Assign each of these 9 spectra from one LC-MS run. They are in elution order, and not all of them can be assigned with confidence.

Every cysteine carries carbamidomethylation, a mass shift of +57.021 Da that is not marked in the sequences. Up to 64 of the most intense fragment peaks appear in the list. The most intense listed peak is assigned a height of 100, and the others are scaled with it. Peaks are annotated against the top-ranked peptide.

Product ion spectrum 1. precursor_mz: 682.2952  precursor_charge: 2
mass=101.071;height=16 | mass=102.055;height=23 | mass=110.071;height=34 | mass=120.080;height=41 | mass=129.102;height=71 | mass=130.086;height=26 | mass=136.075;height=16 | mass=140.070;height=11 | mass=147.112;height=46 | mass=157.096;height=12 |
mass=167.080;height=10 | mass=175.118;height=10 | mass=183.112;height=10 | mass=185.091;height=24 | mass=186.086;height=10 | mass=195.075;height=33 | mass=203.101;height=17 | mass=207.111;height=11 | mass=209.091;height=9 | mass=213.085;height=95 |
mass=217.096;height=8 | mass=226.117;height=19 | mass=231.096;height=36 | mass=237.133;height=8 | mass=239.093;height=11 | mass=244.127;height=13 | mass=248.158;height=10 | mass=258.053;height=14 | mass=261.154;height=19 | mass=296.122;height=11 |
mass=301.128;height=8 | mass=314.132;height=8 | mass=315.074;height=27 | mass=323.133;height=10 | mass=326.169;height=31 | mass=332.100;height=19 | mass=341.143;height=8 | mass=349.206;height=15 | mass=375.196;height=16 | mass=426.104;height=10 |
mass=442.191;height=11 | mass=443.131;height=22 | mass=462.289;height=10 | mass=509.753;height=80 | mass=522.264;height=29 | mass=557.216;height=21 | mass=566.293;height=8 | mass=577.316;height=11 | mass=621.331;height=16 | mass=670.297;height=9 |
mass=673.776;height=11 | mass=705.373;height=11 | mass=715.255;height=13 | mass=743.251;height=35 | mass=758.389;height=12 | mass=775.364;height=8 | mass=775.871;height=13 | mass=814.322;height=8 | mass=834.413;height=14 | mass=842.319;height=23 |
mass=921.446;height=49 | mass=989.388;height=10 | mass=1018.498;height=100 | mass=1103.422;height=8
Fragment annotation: none
Putative peptide: no confident match
Part of the spectrum fits: ETLPSEQDLTTK, 2+, precursor 681.34. Ions: 147.112 (y1) | 231.096 (b2) | 248.158 (y2) | 349.206 (y3) | 462.289 (y4) | 577.316 (y5) | 705.373 (y6) | 921.446 (y8)

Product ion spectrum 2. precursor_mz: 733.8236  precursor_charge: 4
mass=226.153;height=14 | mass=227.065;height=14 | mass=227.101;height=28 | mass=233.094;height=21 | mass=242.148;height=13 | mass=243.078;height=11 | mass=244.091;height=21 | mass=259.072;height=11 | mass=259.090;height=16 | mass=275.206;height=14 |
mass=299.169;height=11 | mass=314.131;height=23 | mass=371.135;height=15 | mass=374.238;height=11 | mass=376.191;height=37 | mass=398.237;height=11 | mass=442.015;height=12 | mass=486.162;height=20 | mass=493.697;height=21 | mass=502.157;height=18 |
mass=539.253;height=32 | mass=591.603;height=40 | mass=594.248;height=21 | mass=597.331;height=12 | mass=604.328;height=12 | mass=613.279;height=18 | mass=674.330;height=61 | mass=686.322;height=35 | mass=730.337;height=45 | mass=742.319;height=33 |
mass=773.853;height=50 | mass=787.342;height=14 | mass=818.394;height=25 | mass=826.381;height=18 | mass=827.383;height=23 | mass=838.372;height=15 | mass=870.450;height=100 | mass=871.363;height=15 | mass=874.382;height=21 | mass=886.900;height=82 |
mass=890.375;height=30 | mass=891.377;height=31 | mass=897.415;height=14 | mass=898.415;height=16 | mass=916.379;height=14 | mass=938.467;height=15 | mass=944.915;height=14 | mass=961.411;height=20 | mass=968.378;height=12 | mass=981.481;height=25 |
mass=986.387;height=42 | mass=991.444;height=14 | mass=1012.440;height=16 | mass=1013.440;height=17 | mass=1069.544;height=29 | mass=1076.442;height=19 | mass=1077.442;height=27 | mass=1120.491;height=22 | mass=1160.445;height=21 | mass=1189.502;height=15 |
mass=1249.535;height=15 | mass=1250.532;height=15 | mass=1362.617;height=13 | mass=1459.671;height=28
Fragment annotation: 886.900 (y15 2+) | 773.853 (y13 2+) | 730.337 (y12 2+) | 591.603 (y15 3+) | 742.319 (internal PKEEEE) | 1459.671 (y12) | 314.131 (internal PES) | 1120.491 (y9) | 1160.445 (b10) | 613.279 (internal PKEEE) | 838.372 (y14 2+) | 1250.532 (y10 iso1) | 1249.535 (y10) | 787.342 (b7) | 991.444 (y8) | 275.206 (y2) | 916.379 (b8) | 1362.617 (y11) | 604.328 (y5)
Putative peptide: SSPKEEEEEDPESPLEEEEEEAEKK [almost certain]
Taxon: Sparus aurata
Likely also present: EMQDAGM(+15.99)FYSNR, 2+, precursor 732.80. Ions: 376.191 (y3) | 539.253 (y4) | 686.322 (y5) | 890.375 (y7) | 961.411 (y8) | 1076.442 (y9)

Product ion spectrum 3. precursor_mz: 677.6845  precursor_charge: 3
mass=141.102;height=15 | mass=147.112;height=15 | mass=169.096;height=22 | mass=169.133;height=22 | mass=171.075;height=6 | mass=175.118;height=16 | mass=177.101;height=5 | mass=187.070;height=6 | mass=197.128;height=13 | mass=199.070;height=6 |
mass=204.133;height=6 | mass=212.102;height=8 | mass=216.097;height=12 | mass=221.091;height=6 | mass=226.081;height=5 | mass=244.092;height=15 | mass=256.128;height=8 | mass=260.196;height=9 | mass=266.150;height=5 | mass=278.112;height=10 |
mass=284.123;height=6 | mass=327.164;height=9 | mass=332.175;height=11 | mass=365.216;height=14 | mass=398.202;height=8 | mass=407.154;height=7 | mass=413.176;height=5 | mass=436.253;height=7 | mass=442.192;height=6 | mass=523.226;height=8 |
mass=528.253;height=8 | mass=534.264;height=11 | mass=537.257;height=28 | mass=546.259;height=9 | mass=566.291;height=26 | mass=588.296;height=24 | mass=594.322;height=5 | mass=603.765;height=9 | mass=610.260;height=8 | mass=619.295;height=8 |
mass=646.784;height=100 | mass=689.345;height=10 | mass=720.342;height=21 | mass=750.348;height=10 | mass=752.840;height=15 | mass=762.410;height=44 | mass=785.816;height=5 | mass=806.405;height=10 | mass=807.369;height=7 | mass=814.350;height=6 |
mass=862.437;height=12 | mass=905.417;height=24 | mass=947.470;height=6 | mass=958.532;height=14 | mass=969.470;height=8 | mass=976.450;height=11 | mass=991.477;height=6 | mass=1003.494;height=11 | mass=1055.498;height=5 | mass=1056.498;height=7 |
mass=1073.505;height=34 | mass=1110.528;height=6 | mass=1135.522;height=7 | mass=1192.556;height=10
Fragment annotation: none
Putative peptide: unknown

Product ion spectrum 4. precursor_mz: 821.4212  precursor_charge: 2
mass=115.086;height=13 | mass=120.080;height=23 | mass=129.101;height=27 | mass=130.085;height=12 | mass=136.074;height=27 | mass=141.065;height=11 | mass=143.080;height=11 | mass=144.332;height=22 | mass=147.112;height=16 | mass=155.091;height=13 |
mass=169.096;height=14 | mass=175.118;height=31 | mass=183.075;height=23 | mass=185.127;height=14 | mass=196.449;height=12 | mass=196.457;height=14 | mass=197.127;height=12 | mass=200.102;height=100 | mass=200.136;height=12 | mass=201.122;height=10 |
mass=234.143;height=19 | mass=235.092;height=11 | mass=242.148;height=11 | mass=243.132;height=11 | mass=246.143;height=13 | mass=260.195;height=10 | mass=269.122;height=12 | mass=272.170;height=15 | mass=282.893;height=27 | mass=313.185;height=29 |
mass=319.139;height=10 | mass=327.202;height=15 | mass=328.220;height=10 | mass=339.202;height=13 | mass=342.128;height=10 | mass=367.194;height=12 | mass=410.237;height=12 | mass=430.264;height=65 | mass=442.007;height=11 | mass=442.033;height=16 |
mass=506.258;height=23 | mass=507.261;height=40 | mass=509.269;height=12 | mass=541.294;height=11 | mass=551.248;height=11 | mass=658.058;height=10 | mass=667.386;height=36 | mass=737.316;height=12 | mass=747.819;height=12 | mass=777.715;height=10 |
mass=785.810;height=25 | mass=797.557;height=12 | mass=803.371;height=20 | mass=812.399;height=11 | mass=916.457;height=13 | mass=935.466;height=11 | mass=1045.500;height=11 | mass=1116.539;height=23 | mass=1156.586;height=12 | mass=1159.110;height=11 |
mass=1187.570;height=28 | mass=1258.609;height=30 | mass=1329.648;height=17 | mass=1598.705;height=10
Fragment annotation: none
Putative peptide: unassigned

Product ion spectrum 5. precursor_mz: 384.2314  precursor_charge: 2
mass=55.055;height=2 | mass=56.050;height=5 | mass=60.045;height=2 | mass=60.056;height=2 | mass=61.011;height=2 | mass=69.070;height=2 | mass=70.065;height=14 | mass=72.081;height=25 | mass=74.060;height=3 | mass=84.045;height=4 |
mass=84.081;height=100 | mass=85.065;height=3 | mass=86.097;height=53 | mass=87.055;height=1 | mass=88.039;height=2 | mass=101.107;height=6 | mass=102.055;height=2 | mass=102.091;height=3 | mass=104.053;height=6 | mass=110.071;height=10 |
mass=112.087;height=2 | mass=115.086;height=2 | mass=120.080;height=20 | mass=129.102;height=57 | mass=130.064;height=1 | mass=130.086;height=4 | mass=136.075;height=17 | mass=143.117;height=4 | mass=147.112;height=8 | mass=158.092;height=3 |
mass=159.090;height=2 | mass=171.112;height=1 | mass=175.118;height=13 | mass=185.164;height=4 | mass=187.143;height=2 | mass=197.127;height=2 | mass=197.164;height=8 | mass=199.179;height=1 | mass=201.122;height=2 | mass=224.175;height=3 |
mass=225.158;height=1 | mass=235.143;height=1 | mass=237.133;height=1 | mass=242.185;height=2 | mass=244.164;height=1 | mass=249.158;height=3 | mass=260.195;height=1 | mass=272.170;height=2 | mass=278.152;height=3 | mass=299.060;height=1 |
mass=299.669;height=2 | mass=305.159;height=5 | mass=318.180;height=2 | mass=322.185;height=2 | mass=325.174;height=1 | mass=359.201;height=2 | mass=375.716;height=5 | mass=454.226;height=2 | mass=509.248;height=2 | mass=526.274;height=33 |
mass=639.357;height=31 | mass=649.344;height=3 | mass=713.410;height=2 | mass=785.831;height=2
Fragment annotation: none
Putative peptide: no confident match

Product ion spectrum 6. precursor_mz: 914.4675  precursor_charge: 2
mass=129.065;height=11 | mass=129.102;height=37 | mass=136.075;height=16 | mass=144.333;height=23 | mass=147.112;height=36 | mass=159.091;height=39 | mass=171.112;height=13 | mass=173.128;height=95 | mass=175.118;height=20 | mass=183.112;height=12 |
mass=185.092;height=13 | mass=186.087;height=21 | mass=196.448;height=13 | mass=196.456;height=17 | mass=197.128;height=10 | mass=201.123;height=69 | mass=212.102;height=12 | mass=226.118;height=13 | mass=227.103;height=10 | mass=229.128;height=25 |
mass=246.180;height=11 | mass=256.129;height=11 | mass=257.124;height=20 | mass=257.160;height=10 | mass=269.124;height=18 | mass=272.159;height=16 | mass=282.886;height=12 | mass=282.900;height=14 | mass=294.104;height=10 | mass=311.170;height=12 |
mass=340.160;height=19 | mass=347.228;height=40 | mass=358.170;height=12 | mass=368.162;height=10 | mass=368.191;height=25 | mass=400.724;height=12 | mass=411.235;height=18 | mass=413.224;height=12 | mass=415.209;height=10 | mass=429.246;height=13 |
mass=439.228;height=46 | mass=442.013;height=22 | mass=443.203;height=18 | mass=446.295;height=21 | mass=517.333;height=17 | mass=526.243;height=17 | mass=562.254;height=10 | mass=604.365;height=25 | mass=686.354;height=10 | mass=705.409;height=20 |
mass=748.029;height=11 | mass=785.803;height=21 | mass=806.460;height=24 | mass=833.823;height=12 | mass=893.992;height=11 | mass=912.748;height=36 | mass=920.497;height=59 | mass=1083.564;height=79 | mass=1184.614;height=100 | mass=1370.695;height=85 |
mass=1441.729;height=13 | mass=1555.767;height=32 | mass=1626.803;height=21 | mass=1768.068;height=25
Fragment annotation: none
Putative peptide: no peptide assigned

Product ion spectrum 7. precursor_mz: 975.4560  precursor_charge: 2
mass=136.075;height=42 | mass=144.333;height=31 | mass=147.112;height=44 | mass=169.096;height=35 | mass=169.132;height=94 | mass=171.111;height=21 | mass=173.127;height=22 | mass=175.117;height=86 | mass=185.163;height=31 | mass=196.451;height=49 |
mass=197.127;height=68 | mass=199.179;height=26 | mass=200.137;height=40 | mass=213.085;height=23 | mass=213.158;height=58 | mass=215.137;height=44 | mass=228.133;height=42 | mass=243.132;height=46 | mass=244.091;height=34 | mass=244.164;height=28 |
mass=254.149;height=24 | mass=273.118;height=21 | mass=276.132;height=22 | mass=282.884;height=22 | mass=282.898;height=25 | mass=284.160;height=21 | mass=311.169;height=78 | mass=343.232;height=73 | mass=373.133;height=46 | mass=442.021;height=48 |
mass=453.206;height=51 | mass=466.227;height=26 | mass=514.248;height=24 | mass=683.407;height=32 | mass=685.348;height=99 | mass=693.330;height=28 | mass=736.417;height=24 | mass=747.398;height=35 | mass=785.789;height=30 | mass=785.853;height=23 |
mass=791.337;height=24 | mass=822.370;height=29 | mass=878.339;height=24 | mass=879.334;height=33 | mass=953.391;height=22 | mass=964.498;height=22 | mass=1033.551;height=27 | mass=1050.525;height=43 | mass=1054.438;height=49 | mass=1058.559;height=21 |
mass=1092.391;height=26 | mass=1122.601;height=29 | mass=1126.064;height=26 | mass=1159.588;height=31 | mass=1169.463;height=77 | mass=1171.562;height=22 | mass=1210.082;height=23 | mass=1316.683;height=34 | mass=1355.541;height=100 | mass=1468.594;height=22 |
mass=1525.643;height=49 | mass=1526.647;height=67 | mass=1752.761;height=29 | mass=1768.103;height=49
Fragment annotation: none
Putative peptide: no reliable match

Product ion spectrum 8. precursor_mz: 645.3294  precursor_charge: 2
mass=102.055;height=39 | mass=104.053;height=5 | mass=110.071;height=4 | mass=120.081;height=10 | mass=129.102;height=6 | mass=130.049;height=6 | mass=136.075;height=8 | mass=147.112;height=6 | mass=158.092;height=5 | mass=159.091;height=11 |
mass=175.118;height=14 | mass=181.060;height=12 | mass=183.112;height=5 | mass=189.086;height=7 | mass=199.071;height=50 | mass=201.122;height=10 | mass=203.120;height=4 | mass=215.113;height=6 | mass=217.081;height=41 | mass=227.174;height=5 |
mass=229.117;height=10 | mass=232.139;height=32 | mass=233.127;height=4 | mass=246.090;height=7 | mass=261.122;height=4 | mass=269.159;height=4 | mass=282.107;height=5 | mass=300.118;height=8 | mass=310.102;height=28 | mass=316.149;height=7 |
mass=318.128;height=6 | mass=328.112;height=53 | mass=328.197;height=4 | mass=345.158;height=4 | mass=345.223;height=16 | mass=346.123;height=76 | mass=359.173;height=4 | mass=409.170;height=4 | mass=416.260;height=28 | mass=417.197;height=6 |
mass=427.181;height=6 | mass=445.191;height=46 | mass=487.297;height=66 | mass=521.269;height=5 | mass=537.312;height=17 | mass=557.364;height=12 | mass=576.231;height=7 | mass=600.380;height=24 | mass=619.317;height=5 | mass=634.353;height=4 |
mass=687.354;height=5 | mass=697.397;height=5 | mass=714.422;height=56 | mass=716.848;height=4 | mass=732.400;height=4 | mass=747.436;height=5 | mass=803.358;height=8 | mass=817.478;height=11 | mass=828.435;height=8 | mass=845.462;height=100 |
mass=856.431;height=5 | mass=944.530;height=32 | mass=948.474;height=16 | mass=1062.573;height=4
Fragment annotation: none
Putative peptide: no confident match

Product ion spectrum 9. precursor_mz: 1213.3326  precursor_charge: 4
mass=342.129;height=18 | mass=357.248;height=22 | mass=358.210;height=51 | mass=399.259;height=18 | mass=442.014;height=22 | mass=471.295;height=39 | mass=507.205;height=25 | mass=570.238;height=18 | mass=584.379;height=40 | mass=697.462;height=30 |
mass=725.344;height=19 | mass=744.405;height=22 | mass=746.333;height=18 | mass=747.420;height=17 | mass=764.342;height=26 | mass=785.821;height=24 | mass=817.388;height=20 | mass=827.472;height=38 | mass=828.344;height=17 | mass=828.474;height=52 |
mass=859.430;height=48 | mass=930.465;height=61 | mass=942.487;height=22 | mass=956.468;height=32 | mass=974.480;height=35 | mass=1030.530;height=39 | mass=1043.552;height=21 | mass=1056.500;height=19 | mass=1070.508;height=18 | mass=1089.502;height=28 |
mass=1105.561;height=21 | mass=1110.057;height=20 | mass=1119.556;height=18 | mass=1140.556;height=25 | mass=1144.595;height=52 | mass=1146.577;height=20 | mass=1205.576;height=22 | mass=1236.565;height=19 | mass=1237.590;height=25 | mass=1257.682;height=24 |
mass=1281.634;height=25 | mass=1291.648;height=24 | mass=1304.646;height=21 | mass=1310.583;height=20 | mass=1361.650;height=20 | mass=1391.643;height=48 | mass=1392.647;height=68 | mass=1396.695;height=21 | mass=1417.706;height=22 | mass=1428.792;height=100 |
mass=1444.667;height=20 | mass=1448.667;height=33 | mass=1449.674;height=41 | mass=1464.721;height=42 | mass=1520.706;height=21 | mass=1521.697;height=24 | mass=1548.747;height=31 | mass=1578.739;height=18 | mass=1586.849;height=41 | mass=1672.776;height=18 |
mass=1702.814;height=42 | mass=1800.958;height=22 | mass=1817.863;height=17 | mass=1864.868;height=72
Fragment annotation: none
Putative peptide: not identified

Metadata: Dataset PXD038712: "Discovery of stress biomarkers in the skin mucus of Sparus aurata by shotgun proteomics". This sample is of Sparus aurata origin. Sample conditions: material: skin mucus; treatment: repeated net-handling. Peptides were generated by digestion with trypsin. The instrument in this experiment was Q Exactive.